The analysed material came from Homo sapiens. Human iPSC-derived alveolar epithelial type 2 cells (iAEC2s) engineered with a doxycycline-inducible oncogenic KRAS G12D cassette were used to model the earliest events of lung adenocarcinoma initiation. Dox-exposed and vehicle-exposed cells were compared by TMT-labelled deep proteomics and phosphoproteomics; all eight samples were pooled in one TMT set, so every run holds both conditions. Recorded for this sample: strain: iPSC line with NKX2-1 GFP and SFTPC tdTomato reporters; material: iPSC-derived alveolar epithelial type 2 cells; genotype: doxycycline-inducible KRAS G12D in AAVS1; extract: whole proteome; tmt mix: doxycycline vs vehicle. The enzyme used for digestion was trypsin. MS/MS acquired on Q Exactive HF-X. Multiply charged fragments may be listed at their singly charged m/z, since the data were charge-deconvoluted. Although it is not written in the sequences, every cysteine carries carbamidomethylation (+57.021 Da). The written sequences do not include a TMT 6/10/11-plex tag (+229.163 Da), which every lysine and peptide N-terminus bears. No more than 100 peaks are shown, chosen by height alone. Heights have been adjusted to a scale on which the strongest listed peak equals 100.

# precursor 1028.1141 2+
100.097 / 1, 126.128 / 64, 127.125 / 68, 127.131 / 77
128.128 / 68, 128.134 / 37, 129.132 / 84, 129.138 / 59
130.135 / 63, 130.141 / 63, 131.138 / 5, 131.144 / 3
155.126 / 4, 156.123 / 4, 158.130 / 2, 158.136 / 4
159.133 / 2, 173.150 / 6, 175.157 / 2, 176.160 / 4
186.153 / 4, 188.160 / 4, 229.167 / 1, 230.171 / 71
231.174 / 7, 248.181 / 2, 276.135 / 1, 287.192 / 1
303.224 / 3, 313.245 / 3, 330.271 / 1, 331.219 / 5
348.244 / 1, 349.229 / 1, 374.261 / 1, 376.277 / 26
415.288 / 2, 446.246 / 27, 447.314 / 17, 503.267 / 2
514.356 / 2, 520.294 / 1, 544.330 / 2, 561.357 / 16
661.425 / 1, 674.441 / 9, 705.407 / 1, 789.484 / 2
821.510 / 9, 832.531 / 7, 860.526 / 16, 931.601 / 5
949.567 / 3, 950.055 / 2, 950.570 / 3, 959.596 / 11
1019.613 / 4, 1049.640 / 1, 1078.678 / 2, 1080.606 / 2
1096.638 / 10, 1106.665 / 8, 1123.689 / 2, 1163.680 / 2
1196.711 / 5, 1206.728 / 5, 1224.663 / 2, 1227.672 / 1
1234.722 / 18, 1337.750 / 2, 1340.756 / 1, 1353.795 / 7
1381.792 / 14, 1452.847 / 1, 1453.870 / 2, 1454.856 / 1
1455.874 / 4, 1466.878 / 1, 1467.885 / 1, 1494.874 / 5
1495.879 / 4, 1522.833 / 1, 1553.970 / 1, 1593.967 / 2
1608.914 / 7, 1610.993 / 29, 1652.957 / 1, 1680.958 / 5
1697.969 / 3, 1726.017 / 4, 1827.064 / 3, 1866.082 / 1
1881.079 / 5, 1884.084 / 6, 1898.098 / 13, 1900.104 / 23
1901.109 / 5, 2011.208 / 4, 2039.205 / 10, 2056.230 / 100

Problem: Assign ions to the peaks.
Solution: 376.277 [y1+ +K], 447.314 [y2+ +A], 561.357 [y3+ +N], 674.441 [y4+ +L], 821.510 [y5+ +F], 949.567 [y6+ +Q], 1096.638 [y7+ +F], 331.219 [b1+ +T], 446.246 [b2+ +D], 503.267 [b3+ +G], 860.526 [b4+ +K], 959.596 [b5+ +V], 1106.665 [b6+ +F], 1234.722 [b7+ +Q], 1381.792 [b8+ +F], 1494.874 [b9+ +L], 1608.914 [b10+ +N], 544.330 [y3-NH3+], 303.224 [a1+], 832.531 [a4+], 931.601 [a5+], 1206.728 [a7+], 1353.795 [a8+], 1466.878 [a9+], 514.356 [internal GKV], 661.425 [internal GKVF], 230.171 [whole tag], 126.128 [reporter], 127.125 [reporter], 127.131 [reporter], 128.128 [reporter], 128.134 [reporter], 129.132 [reporter], 129.138 [reporter], 130.135 [reporter], 130.141 [reporter], 131.138 [reporter], 131.144 [reporter], 231.174 [whole tag iso1], 950.570 [y6+ iso1], 1467.885 [a9+ iso1], 1495.879 [b9+ iso1]

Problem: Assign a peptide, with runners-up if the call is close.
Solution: TDGKVFQFLNAK - firm

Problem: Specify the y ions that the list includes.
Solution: y1, y2, y3, y4, y5, y6 and y7.

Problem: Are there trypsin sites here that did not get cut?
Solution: 1, on the C-terminal side of K4.

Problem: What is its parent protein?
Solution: Large ribosomal subunit protein eL24 (RPL24, P83731), residues 24 to 35.